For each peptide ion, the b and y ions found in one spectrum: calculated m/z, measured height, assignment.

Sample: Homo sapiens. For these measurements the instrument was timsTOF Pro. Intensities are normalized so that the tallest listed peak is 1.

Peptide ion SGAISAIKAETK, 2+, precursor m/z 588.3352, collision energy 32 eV
{329.182, 0.385} [b4];
{377.203, 0.190} [y3];
{416.214, 0.403} [b5];
{487.251, 0.346} [b6];
{576.335, 0.511} [y5];
{600.335, 0.281} [b7];
{689.419, 0.199} [y6];
{760.456, 1.000} [y7];
{799.467, 0.091} [b9];
{847.488, 0.446} [y8];
{928.510, 0.247} [b10];
{960.572, 0.342} [y9]

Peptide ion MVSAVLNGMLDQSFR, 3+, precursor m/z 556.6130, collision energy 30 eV
{318.148, 0.330} [b3];
{389.185, 0.319} [b4];
{409.219, 0.215} [y3];
{488.254, 0.254} [b5];
{537.278, 0.724} [y4];
{601.338, 0.215} [b6];
{652.305, 1.000} [y5];
{765.389, 0.516} [y6];
{772.402, 0.333} [b8];
{896.429, 0.301} [y7];
{953.451, 0.233} [y8];
{1067.494, 0.301} [y9];
{1180.578, 0.301} [y10];
{1279.646, 0.176} [y11]

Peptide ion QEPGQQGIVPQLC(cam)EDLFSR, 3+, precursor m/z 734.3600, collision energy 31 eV
{409.219, 0.434} [y3];
{412.183, 0.347} [b4];
{463.705, 0.490} [y7++];
{520.247, 0.775} [y8++];
{522.303, 0.332} [y4];
{540.241, 0.326} [b5];
{632.803, 0.623} [y10++];
{637.330, 0.362} [y5];
{668.300, 0.332} [b6];
{682.337, 0.673} [y11++];
{725.321, 1.000} [b7];
{766.373, 0.796} [y6];
{767.390, 0.250} [y13++];
{838.405, 0.306} [b8];
{926.404, 0.265} [y7];
{937.474, 0.143} [b9];
{972.486, 0.322} [y17++];
{1039.488, 0.194} [y8];
{1167.546, 0.117} [y9];
{1264.599, 0.352} [y10]

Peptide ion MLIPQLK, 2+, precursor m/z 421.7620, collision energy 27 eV
{245.132, 0.533} [b2];
{260.197, 0.270} [y2];
{388.255, 0.629} [y3];
{485.308, 1.000} [y4];
{598.392, 0.581} [y5];
{711.476, 0.258} [y6]

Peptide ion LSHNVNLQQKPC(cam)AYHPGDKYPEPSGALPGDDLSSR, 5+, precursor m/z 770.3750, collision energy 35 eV
{338.182, 0.654} [b3];
{423.701, 0.991} [y8++];
{453.743, 0.841} [b8++];
{462.267, 0.925} [y4];
{577.294, 0.542} [y5];
{665.337, 0.617} [b6];
{692.321, 0.589} [y6];
{749.342, 0.505} [y7];
{749.363, 0.477} [y15++];
{778.421, 0.318} [b7];
{846.395, 1.000} [y8];
{895.941, 0.804} [b15++];
{959.479, 0.458} [y9];
{1030.516, 0.122} [y10];
{1034.538, 0.215} [b9];
{1087.538, 0.477} [y11];
{1535.720, 0.084} [y28++]

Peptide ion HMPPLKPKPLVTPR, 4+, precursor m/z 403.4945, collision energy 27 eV
{269.107, 0.491} [b2];
{272.172, 1.000} [y2];
{373.219, 0.365} [y3];
{454.290, 0.483} [y8++];
{463.212, 0.365} [b4];
{472.288, 0.687} [y4];
{585.372, 0.975} [y5];
{682.425, 0.729} [y6];
{907.572, 0.619} [y8]

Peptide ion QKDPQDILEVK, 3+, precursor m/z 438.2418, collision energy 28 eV
{246.181, 0.512} [y2];
{372.188, 0.385} [b3];
{375.224, 0.355} [y3];
{469.241, 0.536} [b4];
{488.308, 0.542} [y4];
{597.299, 0.440} [b5];
{601.392, 0.398} [y5];
{712.326, 0.392} [b6];
{716.419, 1.000} [y6];
{844.477, 0.361} [y7];
{941.530, 0.398} [y8]

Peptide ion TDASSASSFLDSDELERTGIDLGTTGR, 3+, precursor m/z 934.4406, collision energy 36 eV
{217.082, 0.545} [b2];
{288.119, 0.379} [b3];
{375.151, 0.493} [b4];
{462.183, 1.000} [b5];
{491.257, 0.469} [y5];
{533.220, 0.332} [b6];
{573.815, 0.621} [y11++];
{604.341, 0.332} [y6];
{620.252, 0.336} [b7];
{638.336, 0.422} [y12++];
{707.284, 0.237} [b8];
{719.368, 0.431} [y7];
{759.400, 0.294} [y14++];
{860.429, 0.483} [y16++];
{889.474, 0.218} [y9];
{917.943, 0.436} [y17++];
{967.437, 0.294} [b10];
{974.485, 0.417} [y18++];
{985.435, 0.332} [b19++];
{1048.019, 0.208} [y19++];
{1091.535, 0.346} [y20++];
{1135.051, 0.436} [y21++];
{1170.569, 0.284} [y22++];
{1214.085, 0.256} [y23++];
{1257.601, 0.332} [y24++];
{1293.120, 0.379} [y25++]